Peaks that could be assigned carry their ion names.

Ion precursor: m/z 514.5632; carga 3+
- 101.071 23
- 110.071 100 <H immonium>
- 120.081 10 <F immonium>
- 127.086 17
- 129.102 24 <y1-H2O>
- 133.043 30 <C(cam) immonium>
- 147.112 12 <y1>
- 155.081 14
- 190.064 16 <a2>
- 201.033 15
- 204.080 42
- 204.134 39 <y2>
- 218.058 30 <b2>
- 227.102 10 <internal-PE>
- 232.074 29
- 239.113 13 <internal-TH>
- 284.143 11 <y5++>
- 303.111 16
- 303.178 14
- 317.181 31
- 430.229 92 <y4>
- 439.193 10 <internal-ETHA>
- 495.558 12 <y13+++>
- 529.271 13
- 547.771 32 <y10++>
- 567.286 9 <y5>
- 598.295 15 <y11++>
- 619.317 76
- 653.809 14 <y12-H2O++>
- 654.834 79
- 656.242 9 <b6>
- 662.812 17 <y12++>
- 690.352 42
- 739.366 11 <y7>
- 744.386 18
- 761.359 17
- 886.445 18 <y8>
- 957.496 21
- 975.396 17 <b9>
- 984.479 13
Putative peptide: GC(+57.02)ETHAFTAHPEGK
Assignment confidence: 99%
Modified residues: carbamidomethylation on C2; Elemental formula: C65H96N20O22S; Bond coverage: 10 of 13

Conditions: Species: Homo sapiens. Cleavage enzyme: trypsin. Note that fragmentation was by HCD.